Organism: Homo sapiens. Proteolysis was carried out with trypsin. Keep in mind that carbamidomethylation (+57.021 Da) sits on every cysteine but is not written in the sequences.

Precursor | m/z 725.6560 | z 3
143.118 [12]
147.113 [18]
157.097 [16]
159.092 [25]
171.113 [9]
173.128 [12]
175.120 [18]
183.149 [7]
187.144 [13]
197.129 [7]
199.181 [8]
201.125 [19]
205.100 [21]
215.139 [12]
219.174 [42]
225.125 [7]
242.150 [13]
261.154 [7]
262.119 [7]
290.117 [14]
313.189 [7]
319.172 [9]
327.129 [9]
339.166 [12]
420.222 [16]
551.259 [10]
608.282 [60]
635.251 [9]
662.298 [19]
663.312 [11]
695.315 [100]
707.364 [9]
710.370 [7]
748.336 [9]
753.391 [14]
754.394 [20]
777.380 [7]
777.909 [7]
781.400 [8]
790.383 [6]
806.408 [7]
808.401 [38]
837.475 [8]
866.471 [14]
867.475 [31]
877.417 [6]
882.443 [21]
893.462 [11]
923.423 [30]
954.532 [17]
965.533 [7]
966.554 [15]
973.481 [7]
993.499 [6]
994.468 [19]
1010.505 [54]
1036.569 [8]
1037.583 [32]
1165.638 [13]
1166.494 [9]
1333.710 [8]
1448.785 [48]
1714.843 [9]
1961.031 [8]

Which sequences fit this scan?
TMGMVDIFNGDADLSGMTGSR, 99%

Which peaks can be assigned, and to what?
m/z 175.12: y1
m/z 205.10: a2
m/z 262.12: a3
m/z 290.12: b3
m/z 319.17: y3
m/z 420.22: y4
m/z 551.26: y5
m/z 608.28: y6
m/z 635.25: b6
m/z 695.32: y7
m/z 748.34: b7
m/z 790.38: y8-H2O
m/z 808.40: y8
m/z 923.42: y9
m/z 994.47: y10
m/z 1166.49: y12

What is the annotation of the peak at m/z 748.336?
The peak at m/z 748.336 comes from b7, that is, the first 7 residues (TMGMVDI), charge 1+.

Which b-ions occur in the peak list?
b3, b6 and b7.

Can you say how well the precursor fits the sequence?
theoretical_mz=725.6554; error=+0.9 ppm.

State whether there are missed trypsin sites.
No.